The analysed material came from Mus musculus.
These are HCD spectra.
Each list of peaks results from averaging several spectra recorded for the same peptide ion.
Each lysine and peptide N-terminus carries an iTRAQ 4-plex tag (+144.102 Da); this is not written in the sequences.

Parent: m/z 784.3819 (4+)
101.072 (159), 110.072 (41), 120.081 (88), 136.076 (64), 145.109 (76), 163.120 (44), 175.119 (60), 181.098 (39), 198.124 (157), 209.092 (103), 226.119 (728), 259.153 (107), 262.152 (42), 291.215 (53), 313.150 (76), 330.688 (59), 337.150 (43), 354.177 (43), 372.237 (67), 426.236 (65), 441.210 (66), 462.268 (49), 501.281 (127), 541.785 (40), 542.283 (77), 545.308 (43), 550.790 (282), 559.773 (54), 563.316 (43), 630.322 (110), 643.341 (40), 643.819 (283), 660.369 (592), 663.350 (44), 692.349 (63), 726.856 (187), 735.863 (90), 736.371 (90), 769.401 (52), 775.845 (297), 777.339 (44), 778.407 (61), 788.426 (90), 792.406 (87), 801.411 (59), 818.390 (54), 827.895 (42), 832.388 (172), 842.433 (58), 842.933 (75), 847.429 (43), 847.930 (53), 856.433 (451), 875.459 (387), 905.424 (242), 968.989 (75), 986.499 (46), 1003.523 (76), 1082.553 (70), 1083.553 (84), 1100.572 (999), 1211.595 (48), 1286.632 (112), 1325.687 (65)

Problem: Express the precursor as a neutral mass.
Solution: A neutral mass of 3133.498 Da follows from (m/z − 1.00728) × 4.

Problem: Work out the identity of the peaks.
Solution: {"101.072": "imm Q", "145.109": "intact tag", "175.119": "y1", "198.124": "int(QP-CO)", "226.119": "int(QP)", "259.153": "b1", "262.152": "y2", "313.150": "int(PQS)", "330.688": "y6++", "354.177": "int(QPQ)", "372.237": "b2", "426.236": "int(PSIQ)", "441.210": "int(QPQS)", "462.268": "y4", "501.281": "b3", "541.785": "y10-H2O++", "545.308": "y5-H2O", "550.790": "y10++", "559.773": "b9++", "563.316": "y5", "630.322": "b4", "643.341": "y6-NH3", "643.819": "b11-H3PO4++", "660.369": "y6", "663.350": "y12++", "692.349": "b12-H3PO4++", "735.863": "b13-H3PO4++", "736.371": "b13-H3PO4++ M+1", "775.845": "b13-H2O++", "788.426": "y7", "792.406": "b14-H3PO4++", "832.388": "b14-H2O++", "856.433": "b15-H3PO4++", "875.459": "y8", "905.424": "b15++", "968.989": "b17-H3PO4++", "986.499": "y9-NH3", "1003.523": "y9", "1082.553": "y10-H2O", "1083.553": "y10-NH3", "1100.572": "y10", "1211.595": "y11-NH3", "1325.687": "y12"}

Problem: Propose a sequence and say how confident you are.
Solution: NLEEGGSMRVS(ph)PSIQPQPQSQPTSLSR, probability 95%

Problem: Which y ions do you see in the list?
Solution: y1, y2, y4, y5, y6, y7, y8, y9, y10 and y12.

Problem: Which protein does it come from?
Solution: Tensin-1 (Tns1, E9Q0S6), residues 144 to 170.

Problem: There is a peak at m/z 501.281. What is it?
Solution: At m/z 501.281: b3, corresponding to the first 3 residues (NLE), charge 1+.

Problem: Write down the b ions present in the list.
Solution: b1, b2, b3, b4, b9 and b15.